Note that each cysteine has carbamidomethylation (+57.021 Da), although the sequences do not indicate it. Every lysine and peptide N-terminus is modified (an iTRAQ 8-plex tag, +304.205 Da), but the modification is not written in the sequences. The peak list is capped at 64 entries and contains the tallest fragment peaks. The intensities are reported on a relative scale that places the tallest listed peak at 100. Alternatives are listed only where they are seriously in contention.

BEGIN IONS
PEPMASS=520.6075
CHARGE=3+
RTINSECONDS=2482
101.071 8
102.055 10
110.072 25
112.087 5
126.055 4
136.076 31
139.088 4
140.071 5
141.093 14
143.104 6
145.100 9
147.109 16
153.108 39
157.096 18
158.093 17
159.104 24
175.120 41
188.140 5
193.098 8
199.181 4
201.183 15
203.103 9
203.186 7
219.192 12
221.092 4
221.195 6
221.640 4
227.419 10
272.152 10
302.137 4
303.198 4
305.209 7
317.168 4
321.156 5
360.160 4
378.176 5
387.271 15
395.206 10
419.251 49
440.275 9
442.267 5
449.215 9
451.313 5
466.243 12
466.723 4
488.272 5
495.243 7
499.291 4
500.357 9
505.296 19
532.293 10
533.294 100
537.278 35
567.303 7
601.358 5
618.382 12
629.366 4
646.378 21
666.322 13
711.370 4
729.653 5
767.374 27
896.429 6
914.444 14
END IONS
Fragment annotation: 102.055 imm(E), 112.087 imm(R-NH3), 136.076 imm(Y), 158.093 y(1)-NH3, 175.120 y(1), 193.098 internal GY-CO, 221.092 internal GY, 302.137 internal TEA, 321.156 y(2)-NH3, 378.176 y(3)-NH3, 395.206 y(3), 419.251 b(1), 449.215 y(4)-NH3, 466.243 y(4), 505.296 a(2), 533.294 b(2), 537.278 y(5), 618.382 a(3), 629.366 b(3)-NH3, 646.378 b(3), 666.322 y(6), 767.374 y(7), 896.429 y(8)-H2O, 914.444 y(8)
Proposed sequence: NNLFTEAAGYR, probability 0.99
Molecular formula: C62[13C]7H106N19[15N]O21; Calculated mass: 1558.8047 Da; Mass error: -2.6 ppm; Share of listed intensity explained: 56%; Bonds covered: 9 of 10; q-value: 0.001

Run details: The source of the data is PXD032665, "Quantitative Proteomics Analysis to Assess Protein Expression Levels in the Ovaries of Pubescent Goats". Organism(s): Capra hircus. The sample: strain: Anhui white goat; material: ovary; itraq mix: prepubertal and pubertal ovaries. Proteins were digested with trypsin. Mass spectrometer: Q Exactive HF.